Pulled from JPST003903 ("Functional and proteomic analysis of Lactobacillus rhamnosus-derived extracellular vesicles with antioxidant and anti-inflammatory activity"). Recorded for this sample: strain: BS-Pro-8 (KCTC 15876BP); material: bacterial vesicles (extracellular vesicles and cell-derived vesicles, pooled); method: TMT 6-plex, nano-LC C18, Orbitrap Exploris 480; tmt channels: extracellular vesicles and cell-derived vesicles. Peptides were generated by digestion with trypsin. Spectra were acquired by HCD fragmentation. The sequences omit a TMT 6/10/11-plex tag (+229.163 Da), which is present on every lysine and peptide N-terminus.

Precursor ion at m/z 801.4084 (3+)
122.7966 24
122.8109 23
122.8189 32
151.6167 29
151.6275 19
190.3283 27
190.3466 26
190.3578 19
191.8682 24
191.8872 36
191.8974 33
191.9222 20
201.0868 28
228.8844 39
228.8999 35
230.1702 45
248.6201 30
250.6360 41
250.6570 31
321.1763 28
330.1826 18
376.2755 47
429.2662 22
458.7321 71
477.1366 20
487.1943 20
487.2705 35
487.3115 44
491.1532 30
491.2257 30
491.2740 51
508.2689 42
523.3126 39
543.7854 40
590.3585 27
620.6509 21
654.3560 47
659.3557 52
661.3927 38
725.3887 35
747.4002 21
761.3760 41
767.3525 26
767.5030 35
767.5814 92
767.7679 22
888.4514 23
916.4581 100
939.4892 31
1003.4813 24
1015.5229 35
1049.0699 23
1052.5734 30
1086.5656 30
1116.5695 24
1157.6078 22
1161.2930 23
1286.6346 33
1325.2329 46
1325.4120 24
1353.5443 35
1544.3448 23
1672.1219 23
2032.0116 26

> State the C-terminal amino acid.
K, lysine.

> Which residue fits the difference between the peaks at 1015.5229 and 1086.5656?
The gap is 71.0427, which matches alanine (A), residue mass 71.0371.

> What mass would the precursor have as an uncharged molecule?
It comes to 2401.203 Da, via (m/z − 1.00728) × 3.

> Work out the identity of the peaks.
376.2755 y1 +K | 523.3126 y2 +M[+15.9949] | 654.3560 y3 +M | 725.3887 y4 +A | 888.4514 y5 +Y | 1003.4813 y6 +D | 1116.5695 y7 +I | 429.2662 b3 +AGA | 659.3557 b5 +TE | 916.4581 b7 +QE | 1015.5229 b8 +V | 1086.5656 b9 +A | 1157.6078 b10 +A | 1286.6346 b11 +E | 661.3927 y4-CH4SO | 230.1702 tag ion

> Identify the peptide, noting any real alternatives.
AGATEQEVAAEIDYAMM[+15.9949]K
ID confidence: 98%
Could also be: none found